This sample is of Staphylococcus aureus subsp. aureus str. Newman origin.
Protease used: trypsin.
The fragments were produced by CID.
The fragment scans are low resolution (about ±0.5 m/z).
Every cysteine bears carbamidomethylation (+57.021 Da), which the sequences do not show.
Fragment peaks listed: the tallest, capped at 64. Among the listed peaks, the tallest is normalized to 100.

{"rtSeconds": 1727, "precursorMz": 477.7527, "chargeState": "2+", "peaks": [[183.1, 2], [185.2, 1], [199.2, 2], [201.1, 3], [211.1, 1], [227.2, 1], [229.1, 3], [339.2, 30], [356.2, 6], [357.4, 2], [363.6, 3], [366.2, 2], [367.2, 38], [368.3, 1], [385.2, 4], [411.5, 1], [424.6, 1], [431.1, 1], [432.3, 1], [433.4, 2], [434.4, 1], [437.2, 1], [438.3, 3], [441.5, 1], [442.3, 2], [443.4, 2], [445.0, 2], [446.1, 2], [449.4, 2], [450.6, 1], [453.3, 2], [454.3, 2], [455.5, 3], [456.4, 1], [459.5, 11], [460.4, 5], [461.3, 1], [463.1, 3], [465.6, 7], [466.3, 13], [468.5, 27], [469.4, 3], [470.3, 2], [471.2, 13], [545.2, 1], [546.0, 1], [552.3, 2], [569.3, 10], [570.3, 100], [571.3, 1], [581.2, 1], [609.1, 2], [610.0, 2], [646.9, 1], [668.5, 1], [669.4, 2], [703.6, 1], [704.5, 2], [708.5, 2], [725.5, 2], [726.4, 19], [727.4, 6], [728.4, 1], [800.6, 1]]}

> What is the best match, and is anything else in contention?
1. EVGVVDSGGK[Label:13C(6)15N(2)]: 99%

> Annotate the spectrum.
201.1 (a2), 229.1 (b2), 339.2 (y4-NH3), 356.2 (y4), 357.4 (y4 M+1), 363.6 (y8²⁺), 367.2 (b4-H2O), 368.3 (b4-H2O M+1), 385.2 (b4), 454.3 (y5-NH3), 466.3 (b5-H2O), 468.5 (parent-H2O²⁺), 471.2 (y5), 570.3 (y6), 571.3 (y6 M+1), 726.4 (y8), 727.4 (y8 M+1)

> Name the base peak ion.
Ion: y6. m/z: 570.3. Corresponds to the last 6 residues (VDSGGK), charge 1+.

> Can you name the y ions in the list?
y4, y5, y6 and y8.

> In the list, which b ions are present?
b2 and b4.

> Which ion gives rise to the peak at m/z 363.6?
Ion: y8²⁺. m/z: 363.6. Corresponds to the last 8 residues (GVVDSGGK), charge 2+.